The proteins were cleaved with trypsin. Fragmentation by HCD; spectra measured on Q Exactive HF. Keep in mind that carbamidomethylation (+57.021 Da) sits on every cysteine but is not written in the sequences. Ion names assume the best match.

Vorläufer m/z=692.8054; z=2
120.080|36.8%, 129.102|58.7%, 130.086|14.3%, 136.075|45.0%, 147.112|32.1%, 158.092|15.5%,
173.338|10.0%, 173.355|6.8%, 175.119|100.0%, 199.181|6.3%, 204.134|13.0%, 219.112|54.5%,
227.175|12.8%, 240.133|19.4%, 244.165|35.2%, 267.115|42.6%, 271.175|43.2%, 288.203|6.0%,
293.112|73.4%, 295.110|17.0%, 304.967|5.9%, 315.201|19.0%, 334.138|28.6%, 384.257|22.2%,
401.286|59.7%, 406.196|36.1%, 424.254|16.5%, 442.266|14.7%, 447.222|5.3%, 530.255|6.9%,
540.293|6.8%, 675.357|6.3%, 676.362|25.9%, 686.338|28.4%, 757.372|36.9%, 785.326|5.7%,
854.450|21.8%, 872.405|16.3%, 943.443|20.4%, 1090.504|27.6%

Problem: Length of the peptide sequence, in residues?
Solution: The peptide has 11 residues.

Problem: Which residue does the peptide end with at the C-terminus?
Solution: Residue: arginine (R).

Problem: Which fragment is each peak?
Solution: F immonium at 120.080, Y immonium at 136.075, y1-NH3 at 158.092, y1 at 175.119, a2 at 267.115, b2 at 295.110, FAD internal at 334.138, y5 at 686.338, y6 at 757.372, y7 at 872.405, y8 at 943.443, y9 at 1090.504

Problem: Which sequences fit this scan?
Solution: YMFADAPNHYR (confidence 99%)

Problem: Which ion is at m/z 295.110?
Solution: The peak at m/z 295.110 comes from b2, that is, the first 2 residues (YM), charge 1+.

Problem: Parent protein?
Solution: TBC1 domain family, member 22B (Tbc1d22b, Q80VE5), residues 494 to 504.

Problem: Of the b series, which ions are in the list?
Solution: b2.